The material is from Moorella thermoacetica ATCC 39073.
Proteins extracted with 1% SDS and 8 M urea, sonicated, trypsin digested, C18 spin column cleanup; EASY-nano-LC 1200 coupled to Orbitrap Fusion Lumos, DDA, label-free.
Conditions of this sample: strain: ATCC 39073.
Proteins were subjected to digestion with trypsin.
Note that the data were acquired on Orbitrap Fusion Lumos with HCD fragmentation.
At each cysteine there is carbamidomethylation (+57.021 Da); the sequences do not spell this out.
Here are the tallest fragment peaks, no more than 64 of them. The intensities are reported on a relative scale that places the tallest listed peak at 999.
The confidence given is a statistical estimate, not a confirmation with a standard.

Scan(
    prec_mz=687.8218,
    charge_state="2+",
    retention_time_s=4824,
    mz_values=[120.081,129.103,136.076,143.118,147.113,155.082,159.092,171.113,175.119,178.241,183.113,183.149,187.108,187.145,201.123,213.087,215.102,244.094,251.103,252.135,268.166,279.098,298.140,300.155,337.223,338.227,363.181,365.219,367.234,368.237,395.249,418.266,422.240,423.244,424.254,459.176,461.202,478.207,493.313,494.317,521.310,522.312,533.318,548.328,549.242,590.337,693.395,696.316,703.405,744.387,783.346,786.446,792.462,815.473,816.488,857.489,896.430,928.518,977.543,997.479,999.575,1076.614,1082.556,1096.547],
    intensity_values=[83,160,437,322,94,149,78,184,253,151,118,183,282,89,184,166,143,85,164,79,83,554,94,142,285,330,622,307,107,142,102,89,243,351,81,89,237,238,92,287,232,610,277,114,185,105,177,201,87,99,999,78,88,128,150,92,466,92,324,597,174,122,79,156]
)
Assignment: YDVTISFADGMR
Certainty: 0.99
Competing matches: none in contention
Elemental formula: C60H91N15O20S
Error: +0.4 ppm
Intensity explained: 39%
Backbone bonds with an ion: 9 of 11
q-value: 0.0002
Neutral mass: 1373.629 Da
Order not shown by the fragments: Y1-D2, G10-M11
Peak assignments: 120.081 (imm F), 136.076 (imm Y), 175.119 (y1), 244.094 (internal-ADG), 251.103 (a2), 279.098 (b2), 363.181 (y3), 461.202 (b4-18), 478.207 (y4), 549.242 (y5), 696.316 (y6), 783.346 (y7), 896.430 (y8), 997.479 (y9), 1096.547 (y10)